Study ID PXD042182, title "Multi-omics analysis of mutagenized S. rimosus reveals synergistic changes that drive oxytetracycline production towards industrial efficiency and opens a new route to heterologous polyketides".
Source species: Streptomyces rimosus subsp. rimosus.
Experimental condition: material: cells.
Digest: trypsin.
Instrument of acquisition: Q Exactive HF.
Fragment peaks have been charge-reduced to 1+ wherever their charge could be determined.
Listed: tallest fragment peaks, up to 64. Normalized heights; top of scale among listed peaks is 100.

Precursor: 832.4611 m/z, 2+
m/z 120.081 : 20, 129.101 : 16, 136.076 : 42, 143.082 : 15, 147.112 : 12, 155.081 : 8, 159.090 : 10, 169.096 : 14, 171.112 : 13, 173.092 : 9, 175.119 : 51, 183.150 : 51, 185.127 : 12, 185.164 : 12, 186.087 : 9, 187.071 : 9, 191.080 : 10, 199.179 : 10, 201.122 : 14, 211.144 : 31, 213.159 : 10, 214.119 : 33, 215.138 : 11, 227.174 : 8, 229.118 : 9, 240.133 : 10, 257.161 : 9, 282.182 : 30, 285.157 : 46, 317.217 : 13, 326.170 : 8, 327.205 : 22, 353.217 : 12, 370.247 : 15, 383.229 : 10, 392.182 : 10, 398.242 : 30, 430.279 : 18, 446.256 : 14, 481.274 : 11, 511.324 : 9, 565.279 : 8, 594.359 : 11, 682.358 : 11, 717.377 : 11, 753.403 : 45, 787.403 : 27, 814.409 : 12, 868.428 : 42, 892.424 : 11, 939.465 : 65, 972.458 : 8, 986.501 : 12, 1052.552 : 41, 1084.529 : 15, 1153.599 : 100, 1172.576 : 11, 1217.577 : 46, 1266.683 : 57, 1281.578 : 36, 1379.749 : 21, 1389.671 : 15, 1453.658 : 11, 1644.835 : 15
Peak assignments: b2 (143.082), y1 (175.119), internal-AL (185.127), internal-AD (187.071), internal-LL-CO (199.179), b3 (214.119), internal-LT (215.138), internal-LL (227.174), a4 (257.161), b4 (285.157), internal-AAAL (327.205), a5 (370.247), b5 (398.242), y4 (430.279), b6 (511.324), b7-H2O (594.359), y7 (753.403), y8 (868.428), y9 (939.465), y10 (1052.552), y11 (1153.599), y12 (1266.683)
Proposed peptides:
1) AAAALLTLADAHDALAR (confidence 0.99)
Elemental formula: C72H122N22O23; Monoisotopic mass: 1662.9053 Da; Bonds covered: 11 of 16; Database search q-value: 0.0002; Protein match: Uncharacterized protein (SRIMR7_21265, A0ABY3Z2Y5); Residues: 163-179; Precursor neutral mass: 1662.908 Da